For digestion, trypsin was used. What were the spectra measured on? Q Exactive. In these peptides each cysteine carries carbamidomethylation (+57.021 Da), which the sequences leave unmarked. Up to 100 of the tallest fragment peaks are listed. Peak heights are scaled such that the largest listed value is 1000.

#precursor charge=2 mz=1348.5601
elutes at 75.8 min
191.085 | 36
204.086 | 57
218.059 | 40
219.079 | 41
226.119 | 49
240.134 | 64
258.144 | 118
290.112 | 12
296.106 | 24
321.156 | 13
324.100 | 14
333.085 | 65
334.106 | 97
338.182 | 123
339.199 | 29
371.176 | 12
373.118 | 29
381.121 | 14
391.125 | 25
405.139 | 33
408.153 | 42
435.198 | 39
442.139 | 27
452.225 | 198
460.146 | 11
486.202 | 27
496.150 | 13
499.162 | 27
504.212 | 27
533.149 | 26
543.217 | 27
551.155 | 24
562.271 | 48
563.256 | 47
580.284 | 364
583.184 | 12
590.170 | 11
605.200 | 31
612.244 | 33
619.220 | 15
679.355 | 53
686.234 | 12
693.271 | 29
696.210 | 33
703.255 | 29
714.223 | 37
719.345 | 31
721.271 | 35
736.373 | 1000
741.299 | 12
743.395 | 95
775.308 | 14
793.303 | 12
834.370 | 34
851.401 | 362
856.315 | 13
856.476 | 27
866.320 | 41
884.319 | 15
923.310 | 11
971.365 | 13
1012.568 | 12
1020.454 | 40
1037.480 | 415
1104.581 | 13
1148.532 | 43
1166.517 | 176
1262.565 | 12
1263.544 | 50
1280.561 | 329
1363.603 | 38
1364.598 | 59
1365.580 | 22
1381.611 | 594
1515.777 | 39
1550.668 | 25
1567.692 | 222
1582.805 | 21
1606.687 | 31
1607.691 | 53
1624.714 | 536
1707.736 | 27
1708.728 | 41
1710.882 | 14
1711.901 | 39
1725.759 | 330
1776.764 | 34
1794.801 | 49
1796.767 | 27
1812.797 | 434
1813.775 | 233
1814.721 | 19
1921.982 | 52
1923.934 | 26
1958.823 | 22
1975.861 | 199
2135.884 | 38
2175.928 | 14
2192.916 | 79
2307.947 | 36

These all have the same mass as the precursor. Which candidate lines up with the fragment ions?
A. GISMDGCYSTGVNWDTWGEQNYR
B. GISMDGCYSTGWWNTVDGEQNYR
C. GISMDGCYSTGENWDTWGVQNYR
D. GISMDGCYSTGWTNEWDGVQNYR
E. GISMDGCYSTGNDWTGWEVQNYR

D
b and y ions with a match: 16 for A, 17 for B, 18 for C, 23 for D and 17 for E.

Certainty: 0.99
Fragment annotation:
mz,ion
736.373,y6
1381.611,y11
1624.714,y13
1812.797,y15
1037.480,y8
580.284,y4
851.401,y7
1725.759,y14
1280.561,y10
1567.692,y12
1975.861,y16
452.225,y3
1166.517,y9
338.182,y2
258.144,b3
334.106,int. SMD
2192.916,y18
333.085,int. DGC
240.134,b3-H2O
1364.598,y11-NH3
679.355,y5
1607.691,y13-NH3
1263.544,y10-NH3
562.271,y4-H2O
563.256,y4-NH3
1708.728,y14-NH3
219.079,int. SM
866.320,b8-H2O
1020.454,y8-NH3
218.059,int. GC
435.198,y3-NH3
2135.884,y17
1363.603,y11-H2O
191.085,int. SM-CO
2307.947,y19
721.271,b7
834.370,y7-NH3
719.345,y6-NH3
1606.687,y13-H2O
693.271,a7
703.255,b7-H2O
543.217,b6-H2O
504.212,b5
1707.736,y14-H2O
486.202,b5-H2O
1550.668,y12-NH3
391.125,int. SMDG
296.106,int. CY-CO
1958.823,y16-NH3
884.319,b8
381.121,int. GCY
324.100,int. CY
496.150,int. DGCY
971.365,b9
321.156,y2-NH3
1262.565,y10-H2O
371.176,b4-H2O